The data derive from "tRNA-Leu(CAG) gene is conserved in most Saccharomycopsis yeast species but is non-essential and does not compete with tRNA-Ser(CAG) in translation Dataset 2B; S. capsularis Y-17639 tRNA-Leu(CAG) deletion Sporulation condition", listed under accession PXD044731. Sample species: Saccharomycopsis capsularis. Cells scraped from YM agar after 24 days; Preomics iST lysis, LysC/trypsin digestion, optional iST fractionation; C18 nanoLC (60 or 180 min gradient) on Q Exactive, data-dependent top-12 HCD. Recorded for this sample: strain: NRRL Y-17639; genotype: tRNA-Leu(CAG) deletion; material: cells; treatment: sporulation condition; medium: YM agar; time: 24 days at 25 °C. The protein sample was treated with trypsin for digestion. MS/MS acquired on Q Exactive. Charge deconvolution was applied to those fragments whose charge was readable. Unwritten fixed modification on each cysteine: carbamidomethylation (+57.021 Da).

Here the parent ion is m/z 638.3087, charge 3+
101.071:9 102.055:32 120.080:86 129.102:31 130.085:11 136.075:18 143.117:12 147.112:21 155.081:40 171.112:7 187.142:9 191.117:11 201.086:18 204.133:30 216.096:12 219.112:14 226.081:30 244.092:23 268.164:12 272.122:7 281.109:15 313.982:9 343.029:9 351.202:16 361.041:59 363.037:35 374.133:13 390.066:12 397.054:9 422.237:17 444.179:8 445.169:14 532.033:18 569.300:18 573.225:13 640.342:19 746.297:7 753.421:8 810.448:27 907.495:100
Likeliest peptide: QDFAEATNEPGLAFAFGK [99%]
PTMs: none
Theoretical neutral mass: 1911.9003 Da
Explained intensity: 78%
Bond coverage: 10 of 17
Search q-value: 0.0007
Residues whose order the peaks leave open: Q1-D2, F3-E9
Assigned peaks:
101.071 a1
102.055 imm E
120.080 imm F
129.102 y1-H2O
130.085 y1-NH3
143.117 internal GL-CO
147.112 y1
155.081 internal PG
171.112 internal GL
191.117 internal FA-CO
201.086 internal AE
204.133 y2
216.096 a2
219.112 internal FA
226.081 b2-H2O
244.092 b2
268.164 internal PGL
272.122 internal AEA
351.202 y3
374.133 b3-NH3
422.237 y4
444.179 b4-H2O
445.169 b4-NH3
569.300 y5
573.225 b5-H2O
640.342 y6
746.297 b7-NH3
753.421 y7
810.448 y8
907.495 y9